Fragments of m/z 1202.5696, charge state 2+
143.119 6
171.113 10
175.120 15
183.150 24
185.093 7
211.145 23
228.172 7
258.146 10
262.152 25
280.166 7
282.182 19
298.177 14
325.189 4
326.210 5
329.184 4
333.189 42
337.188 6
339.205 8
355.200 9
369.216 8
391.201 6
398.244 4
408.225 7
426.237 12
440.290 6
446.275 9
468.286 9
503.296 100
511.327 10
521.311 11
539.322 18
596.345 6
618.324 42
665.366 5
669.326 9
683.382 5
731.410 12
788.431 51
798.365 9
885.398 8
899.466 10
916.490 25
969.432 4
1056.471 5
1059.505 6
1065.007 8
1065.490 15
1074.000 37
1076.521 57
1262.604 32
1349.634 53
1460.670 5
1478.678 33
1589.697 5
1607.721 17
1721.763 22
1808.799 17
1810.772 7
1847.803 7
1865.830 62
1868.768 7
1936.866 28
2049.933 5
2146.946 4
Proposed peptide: GLSPLAGSNEESWC[Carbamidomethyl]QGLDGLASR
Match probability: 99%
Modified residues: carbamidomethylation on C14
Precursor mass error: +5.1 ppm
Intensity explained: 91%
Neutral mass: 2403.125 Da
Interpreted peaks:
143.119 → a2
171.113 → b2
175.120 → y1
183.150 → int(PL-CO)
185.093 → int(SP)
211.145 → int(PL)
258.146 → b3
262.152 → y2
280.166 → int(LSP-H2O)
282.182 → int(PLA)
298.177 → int(LSP)
329.184 → int(LAGS)
333.189 → y3
337.188 → b4-H2O
339.205 → int(PLAG)
355.200 → b4
369.216 → int(SPLA)
426.237 → int(PLAGS)
440.290 → a5
446.275 → y4
468.286 → b5
503.296 → y5
511.327 → a6
521.311 → b6-H2O
539.322 → b6
596.345 → b7
618.324 → y6
665.366 → b8-H2O
683.382 → b8
731.410 → y7
788.431 → y8
899.466 → y9-NH3
916.490 → y9
1065.490 → y20-NH3++
1074.000 → y20++
1076.521 → y10
1262.604 → y11
1349.634 → y12
1460.670 → y13-H2O
1478.678 → y13
1589.697 → y14-H2O
1607.721 → y14
1721.763 → y15
1808.799 → y16
1847.803 → y17-H2O
1865.830 → y17
1936.866 → y18
2049.933 → y19

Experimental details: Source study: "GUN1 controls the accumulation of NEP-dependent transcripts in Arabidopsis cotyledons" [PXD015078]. Species of origin: Arabidopsis thaliana. The sample: strain: Col-0; genotype: wild type; material: seedlings (cotyledons); treatment: lincomycin; time: 6 days after sowing; extract: soluble protein fraction. The protein sample was treated with trypsin for digestion. Instrument = Q Exactive.